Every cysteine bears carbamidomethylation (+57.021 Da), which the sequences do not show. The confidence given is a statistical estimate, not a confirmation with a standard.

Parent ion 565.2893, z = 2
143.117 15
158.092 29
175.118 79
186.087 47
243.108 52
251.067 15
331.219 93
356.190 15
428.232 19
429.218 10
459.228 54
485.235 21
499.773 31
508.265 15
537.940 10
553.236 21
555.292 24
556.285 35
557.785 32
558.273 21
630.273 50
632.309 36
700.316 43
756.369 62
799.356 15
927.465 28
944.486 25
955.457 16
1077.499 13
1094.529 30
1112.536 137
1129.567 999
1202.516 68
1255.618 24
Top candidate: NAGIEAQDRR
Est. probability: 0.99
Formula: C44H76N18O17
Precursor mass error: +0.4 ppm
Explained intensity: 71%
Backbone bonds with an ion: 7 of 9
From protein: Isoform 2 of Synaptopodin (SYNPO, Q8N3V7-2)
Residues: 670-679
Species: Homo sapiens
Observed mass: 1128.564 Da
Assigned peaks:
| m/z | ion |
|---|---|
| 175.118 | y1 |
| 331.219 | y2 |
| 944.486 | y8 |
| 508.265 | y9++ |
| 186.087 | b2 |
| 243.108 | b3 |
| 356.190 | b4 |
| 485.235 | b5 |
| 799.356 | b8 |
| 955.457 | b9 |
| 428.232 | y3-H2O |
| 429.218 | y3-NH3 |
| 756.369 | y6-H2O |
| 927.465 | y8-NH3 |
| 158.092 | a2 |
| 556.285 | precursor-H2O++ |
| 1129.567 | precursor |

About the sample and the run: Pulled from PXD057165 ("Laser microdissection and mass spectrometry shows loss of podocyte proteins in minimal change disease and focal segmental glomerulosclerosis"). The specimen is from Homo sapiens. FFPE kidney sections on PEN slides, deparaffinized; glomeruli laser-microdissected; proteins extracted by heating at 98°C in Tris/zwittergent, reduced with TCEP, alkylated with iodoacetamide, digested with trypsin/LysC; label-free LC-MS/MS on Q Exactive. Sample details: material: kidney glomeruli (laser-microdissected, FFPE biopsy); clinical group: membranous nephropathy. enzyme=trypsin. Acquired on Q Exactive.